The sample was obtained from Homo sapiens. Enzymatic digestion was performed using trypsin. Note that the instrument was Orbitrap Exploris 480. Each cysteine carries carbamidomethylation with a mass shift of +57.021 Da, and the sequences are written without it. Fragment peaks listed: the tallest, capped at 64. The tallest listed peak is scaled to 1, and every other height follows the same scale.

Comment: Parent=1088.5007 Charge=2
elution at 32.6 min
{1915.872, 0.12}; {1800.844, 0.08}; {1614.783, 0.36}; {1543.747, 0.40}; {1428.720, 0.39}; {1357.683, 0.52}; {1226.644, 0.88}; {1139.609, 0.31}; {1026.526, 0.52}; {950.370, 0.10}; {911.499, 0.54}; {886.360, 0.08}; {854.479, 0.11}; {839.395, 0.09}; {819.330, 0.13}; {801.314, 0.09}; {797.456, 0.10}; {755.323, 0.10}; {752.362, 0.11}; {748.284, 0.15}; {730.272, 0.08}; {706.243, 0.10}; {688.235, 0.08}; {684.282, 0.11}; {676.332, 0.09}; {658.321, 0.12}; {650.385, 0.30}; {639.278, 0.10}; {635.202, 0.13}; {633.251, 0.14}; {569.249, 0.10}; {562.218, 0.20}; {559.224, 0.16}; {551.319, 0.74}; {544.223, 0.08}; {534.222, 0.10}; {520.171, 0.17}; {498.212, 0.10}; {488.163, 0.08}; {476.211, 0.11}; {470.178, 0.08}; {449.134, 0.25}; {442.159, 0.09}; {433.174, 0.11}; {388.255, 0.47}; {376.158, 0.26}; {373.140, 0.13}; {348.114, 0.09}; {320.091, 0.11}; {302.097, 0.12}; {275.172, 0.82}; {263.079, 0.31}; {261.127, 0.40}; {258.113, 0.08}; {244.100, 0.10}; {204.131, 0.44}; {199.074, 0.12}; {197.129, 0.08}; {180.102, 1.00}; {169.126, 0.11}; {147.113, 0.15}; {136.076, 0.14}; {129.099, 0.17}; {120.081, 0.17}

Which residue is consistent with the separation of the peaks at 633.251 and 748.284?
The gap comes to 115.033. The residue that fits is aspartate (D), residue mass 115.027.

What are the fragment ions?
  147.113 y1 +K
  204.131 y2 +G
  275.172 y3 +A
  388.255 y4 +I
  551.319 y5 +Y
  650.385 y6 +V
  797.456 y7 +F
  854.479 y8 +G
  911.499 y9 +G
  1026.526 y10 +D
  1139.609 y11 +L
  1226.644 y12 +S
  1357.683 y13 +M
  1428.720 y14 +A
  1543.747 y15 +D
  1614.783 y16 +A
  1800.844 y18 +GE
  1915.872 y19 +N[Deamidated]
  261.127 b2 +IM[Oxidation]
  376.158 b3 +N[Deamidated]
  433.174 b4 +G
  562.218 b5 +E
  633.251 b6 +A
  748.284 b7 +D
  197.129 b2-64
  684.282 b7-64
  730.272 b7-18
  755.323 b8-64
  801.314 b8-18
  886.360 b9-64
  534.222 a5
  302.097 internal N[Deamidated]GE
  320.091 internal M[Oxidation]N[Deamidated]G
  449.134 internal M[Oxidation]N[Deamidated]GE
  120.081 immonium F
  136.076 immonium Y

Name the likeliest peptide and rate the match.
#1 IM[Oxidation]N[Deamidated]GEADAMSLDGGFVYIAGK (confident, 99%)

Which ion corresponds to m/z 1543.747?
Ion: y15. m/z: 1543.747. Corresponds to the last 15 residues (DAMSLDGGFVYIAGK), charge 1+.

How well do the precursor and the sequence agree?
The expected m/z is 1088.5005, making the error +0.2 ppm.